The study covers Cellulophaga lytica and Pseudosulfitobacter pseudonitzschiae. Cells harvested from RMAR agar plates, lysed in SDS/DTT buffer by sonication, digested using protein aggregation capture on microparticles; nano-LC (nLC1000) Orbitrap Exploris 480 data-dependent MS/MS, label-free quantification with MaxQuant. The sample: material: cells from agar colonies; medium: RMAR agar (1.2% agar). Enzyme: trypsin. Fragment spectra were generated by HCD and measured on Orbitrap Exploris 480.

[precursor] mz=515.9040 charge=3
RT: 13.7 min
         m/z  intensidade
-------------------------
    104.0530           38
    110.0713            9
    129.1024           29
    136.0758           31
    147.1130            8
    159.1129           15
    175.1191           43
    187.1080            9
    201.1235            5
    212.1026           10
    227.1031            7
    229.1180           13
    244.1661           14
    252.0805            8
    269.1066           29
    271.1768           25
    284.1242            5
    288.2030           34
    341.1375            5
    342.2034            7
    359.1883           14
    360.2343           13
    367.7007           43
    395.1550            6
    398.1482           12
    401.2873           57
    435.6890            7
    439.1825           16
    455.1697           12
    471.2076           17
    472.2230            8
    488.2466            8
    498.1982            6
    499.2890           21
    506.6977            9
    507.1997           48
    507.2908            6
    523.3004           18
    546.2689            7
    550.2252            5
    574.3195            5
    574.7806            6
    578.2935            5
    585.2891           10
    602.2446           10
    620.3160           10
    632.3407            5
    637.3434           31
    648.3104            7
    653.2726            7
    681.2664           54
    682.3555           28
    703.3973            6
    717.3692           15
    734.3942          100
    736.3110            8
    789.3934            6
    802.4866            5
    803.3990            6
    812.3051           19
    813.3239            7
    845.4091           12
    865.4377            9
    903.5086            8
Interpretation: MHEGPEMPNYGKR (near certain, 99%)
Formula: C65H100N20O20S2; Theoretical neutral mass: 1544.6864 Da; Precursor error: +2.4 ppm; Intensity explained: 53%; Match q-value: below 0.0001
Peak labels: immonium M = 104.0530; immonium H = 110.0713; immonium Y = 136.0758; y1 = 175.1191; int PN = 212.1026; int PE = 227.1031; b2 = 269.1066; int EGP = 284.1242; b6++ = 341.1375; y6-NH3++ = 359.1883; y3 = 360.2343; y6++ = 367.7007; b3 = 398.1482; b4 = 455.1697; y12+++ = 472.2230; y4 = 523.3004; y9++ = 546.2689; y10++ = 574.7806; y5-NH3 = 620.3160; y5 = 637.3434; a6 = 653.2726; b6 = 681.2664; y6-NH3 = 717.3692; y6 = 734.3942; b7 = 812.3051; y7 = 865.4377